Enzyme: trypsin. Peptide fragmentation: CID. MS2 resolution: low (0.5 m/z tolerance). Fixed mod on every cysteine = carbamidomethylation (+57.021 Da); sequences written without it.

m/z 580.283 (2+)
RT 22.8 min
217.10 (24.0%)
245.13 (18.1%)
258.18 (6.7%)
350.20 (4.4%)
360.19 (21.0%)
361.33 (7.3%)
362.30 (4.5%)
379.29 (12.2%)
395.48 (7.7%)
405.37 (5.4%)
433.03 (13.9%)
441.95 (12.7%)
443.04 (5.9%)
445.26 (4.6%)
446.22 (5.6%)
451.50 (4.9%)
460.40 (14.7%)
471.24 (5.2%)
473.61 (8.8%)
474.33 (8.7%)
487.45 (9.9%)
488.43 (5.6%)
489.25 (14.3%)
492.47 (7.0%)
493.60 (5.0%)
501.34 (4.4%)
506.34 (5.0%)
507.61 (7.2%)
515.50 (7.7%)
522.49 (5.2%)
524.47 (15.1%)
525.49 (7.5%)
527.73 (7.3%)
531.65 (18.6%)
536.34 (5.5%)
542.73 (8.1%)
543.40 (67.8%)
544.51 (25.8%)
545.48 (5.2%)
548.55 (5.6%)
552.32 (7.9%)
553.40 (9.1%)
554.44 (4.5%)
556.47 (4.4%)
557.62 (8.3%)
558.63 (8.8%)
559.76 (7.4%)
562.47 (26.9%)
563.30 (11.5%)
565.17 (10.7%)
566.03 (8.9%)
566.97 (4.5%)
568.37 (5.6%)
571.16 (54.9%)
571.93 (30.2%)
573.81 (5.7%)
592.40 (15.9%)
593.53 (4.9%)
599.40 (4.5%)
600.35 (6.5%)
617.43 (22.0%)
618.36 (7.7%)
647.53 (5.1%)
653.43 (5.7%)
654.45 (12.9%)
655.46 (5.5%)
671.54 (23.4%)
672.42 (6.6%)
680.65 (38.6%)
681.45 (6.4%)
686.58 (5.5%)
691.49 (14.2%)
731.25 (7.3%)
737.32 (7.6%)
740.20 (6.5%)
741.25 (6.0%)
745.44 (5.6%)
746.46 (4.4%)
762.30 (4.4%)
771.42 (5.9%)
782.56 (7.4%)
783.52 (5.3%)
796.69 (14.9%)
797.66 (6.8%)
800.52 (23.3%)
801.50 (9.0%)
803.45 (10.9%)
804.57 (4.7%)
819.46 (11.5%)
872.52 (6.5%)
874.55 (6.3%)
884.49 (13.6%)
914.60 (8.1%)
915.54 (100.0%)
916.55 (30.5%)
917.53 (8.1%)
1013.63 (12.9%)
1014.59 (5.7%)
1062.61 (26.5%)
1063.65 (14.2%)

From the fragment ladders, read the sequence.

Converting the precursor at m/z 580.283 (2+) to neutral mass gives 1158.551 Da.

y series, read from the C-terminus, starting from water plus a proton (19.018):
y ion 543.40: +524.38 = an unresolved gap
y ion 671.54: +128.14 = K/Q
y ion 800.52: +128.98 = E
y ion 915.54: +115.02 = D
y ion 1062.61: +147.07 = F
Mass difference, last y ion to MH+: 96.95 = P

b-ion series, N-terminus onward, starting at 1.007 (a proton):
b2 245.13: +244.12 = a gap that may be D + E, or F + P, or L/I + M, or M(+15.99) + P (this step gives no order)
b3 360.19: +115.06 = D
b4 489.25: +129.06 = E
b5 617.43: +128.18 = K/Q
b7 771.42: +153.99 = a gap that may be G + P (this step gives no order)
b8 884.49: +113.07 = L/I
b9 1013.63: +129.14 = E
From: last b ion; to: whole peptide (MH+ - H2O); difference: 127.92 = K/Q

That gives PFDE(K/Q)(153.99 Da)LE(K/Q); these steps do not settle the rest. Each L may be isoleucine.

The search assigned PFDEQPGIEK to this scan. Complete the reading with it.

153.99 = PG (calculated 154.074)
Peptide mass: 1158.556 Da (calculated).

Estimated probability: 99%
Marked peaks: 543.40 [y5], 671.54 [y6 +Q], 800.52 [y7 +E], 915.54 [y8 +D], 1062.61 [y9 +F], 245.13 [b2 +PF], 360.19 [b3 +D], 489.25 [b4 +E], 617.43 [b5 +Q], 771.42 [b7 +PG], 884.49 [b8 +I], 1013.63 [b9 +E], 258.18 [y2-H2O], 653.43 [y6-H2O], 654.45 [y6-NH3], 782.56 [y7-H2O], 471.24 [b4-H2O], 599.40 [b5-H2O], 600.35 [b5-NH3], 571.16 [parent-H2O++], 361.33 [b3 isotope], 544.51 [y5 isotope], 618.36 [b5 isotope], 655.46 [y6-NH3 isotope], 672.42 [y6 isotope], 801.50 [y7 isotope], 916.55 [y8 isotope], 1014.59 [b9 isotope], 1063.65 [y9 isotope]